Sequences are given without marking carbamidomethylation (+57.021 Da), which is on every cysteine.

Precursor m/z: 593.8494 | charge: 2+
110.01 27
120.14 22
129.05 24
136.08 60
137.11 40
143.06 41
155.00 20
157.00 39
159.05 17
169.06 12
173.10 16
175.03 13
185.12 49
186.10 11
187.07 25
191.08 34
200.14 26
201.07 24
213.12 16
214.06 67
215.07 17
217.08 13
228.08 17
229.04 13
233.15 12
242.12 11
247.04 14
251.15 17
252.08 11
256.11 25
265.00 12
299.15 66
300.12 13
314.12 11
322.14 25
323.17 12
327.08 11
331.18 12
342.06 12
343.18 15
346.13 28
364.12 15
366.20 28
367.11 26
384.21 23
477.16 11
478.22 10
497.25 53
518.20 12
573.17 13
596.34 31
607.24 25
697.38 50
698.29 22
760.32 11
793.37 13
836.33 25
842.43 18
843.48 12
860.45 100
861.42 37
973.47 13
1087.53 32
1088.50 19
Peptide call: VGGIYTVLQTK[Label:13C(6)15N(2)] (prob. 0.95)
Formula: C48[13C]6H91N11[15N]2O16; Precursor mass error: -0.5 ppm; Matched intensity: 49%; Backbone bonds with an ion: 10 of 10; Order taken from the database: none
Assignments: 129.05 a2; 136.08 Imm-Y; 155.00 y1; 157.00 b2; 214.06 b3; 256.11 y2; 299.15 a4 or y5++; 327.08 b4; 366.20 y3-H2O; 384.21 y3; 497.25 y4; 573.17 b6-H2O; 596.34 y5; 697.38 y6; 698.29 y6 M+1; 842.43 y7-H2O; 843.48 y7-H2O M+1; 860.45 y7; 861.42 y7 M+1; 973.47 y8; 1087.53 y10; 1088.50 y10 M+1

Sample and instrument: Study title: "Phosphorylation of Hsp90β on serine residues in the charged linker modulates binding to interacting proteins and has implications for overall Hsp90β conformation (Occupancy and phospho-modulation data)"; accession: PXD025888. Sampled organism(s): Homo sapiens. Tandem mass spectra were obtained on Orbitrap Fusion. MS2 resolution: low (0.5 m/z tolerance).